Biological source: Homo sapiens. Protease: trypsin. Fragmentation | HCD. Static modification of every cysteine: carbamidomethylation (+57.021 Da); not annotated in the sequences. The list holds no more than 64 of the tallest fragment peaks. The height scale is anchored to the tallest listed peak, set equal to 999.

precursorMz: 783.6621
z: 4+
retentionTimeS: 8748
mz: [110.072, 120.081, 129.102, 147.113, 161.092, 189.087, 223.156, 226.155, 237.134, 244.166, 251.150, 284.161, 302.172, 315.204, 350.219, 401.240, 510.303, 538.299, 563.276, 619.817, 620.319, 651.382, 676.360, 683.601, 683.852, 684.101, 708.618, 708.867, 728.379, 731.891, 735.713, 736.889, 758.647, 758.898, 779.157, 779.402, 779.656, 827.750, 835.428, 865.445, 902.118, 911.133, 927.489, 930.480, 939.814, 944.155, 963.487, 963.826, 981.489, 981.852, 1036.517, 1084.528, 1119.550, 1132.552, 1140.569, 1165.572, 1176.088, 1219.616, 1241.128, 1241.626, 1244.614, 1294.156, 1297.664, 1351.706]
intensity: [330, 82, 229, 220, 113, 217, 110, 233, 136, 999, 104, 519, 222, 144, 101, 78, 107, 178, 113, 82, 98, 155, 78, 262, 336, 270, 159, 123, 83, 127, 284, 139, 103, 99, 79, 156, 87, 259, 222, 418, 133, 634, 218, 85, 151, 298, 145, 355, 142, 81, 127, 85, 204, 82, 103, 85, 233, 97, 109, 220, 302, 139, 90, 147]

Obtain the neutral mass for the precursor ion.
The value is 3130.619 Da, the product of (m/z − 1.00728) and 4.

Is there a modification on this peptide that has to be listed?
No, none.

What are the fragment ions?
[(147.11, "y1"), (244.17, "y2"), (315.20, "y3"), (1036.52, "y8"), (1165.57, "y9"), (731.89, "y12++"), (735.71, "y17+++"), (1241.13, "y19++"), (827.75, "y19+++"), (1297.66, "y20++"), (865.45, "y20+++"), (911.13, "y21+++"), (944.16, "y22+++"), (981.85, "y23+++"), (189.09, "b2"), (302.17, "b3"), (401.24, "b4"), (538.30, "b5"), (651.38, "b6"), (927.49, "b8"), (728.38, "b11++"), (835.43, "b13++"), (902.12, "b21+++"), (939.81, "b22+++"), (963.49, "b23+++"), (129.10, "y1-H2O"), (226.16, "y2-H2O"), (284.16, "b3-H2O"), (161.09, "a2"), (510.30, "a5"), (779.16, "prec-H2O++++"), (779.40, "prec-NH3++++"), (223.16, "int. HL-CO"), (237.13, "int. VH"), (251.15, "int. HL"), (350.22, "int. IVH"), (110.07, "imm(H)"), (120.08, "imm(F)"), (779.66, "prec-NH3++++ M+1"), (963.83, "b23+++ M+1"), (1241.63, "y19++ M+1")]

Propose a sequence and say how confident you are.
TSIVHLFEWRWVDIALECERYLAPK
Confidence in the match: 99%

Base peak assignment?
The peak at m/z 244.166 is assigned to y2, which represents the last 2 residues (PK), charge 1+.

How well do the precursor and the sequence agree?
From the calculated m/z, 783.6588, an error of +4.2 ppm follows.

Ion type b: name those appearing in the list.
b2, b3, b4, b5, b6, b8, b11, b13, b21, b22 and b23.

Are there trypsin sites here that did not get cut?
The chain stayed uncut after R10 and R20, which makes 2.